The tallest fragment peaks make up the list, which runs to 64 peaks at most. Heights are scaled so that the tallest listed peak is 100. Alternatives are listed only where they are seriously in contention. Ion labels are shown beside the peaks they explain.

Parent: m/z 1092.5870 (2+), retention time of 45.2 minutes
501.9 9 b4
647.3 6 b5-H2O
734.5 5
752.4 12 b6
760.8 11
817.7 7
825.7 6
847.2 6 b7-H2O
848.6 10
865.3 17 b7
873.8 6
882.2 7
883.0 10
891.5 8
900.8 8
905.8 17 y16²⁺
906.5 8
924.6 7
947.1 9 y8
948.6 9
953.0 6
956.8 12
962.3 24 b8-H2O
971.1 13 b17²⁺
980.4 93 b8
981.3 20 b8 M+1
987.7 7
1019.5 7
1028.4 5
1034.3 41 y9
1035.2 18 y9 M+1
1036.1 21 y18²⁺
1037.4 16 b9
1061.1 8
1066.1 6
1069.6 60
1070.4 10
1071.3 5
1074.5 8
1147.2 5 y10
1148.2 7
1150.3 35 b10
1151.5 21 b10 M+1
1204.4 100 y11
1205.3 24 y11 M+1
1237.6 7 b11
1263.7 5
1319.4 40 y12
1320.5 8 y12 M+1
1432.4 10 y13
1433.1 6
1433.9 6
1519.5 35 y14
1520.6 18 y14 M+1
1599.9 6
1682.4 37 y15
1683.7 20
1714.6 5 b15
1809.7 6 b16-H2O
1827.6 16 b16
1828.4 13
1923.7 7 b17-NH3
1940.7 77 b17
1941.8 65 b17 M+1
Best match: IPYKYSLDGISNTFS[+27.9949]IIPK
Estimated probability: 80%
Also possible: IPYKYSLDGISNT[+27.9949]FSIIPK, 5%; something unlisted, 15%
Taxon: Trichococcus patagoniensis
Measured neutral mass: 2183.159 Da

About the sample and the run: Organism: Trichococcus patagoniensis. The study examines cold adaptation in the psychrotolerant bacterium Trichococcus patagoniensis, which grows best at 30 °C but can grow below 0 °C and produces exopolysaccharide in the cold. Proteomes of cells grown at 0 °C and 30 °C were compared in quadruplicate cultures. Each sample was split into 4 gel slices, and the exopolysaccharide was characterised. Sample conditions: strain: DSM 18806T; material: cells; treatment: growth at 30 °C; extract: French press lysate, in-gel tryptic digest; fraction: gel slice a. Protein cleavage by trypsin. How were the spectra acquired? On LTQ Orbitrap, using CID. Fragment masses are of low resolution, good to about 0.5 m/z.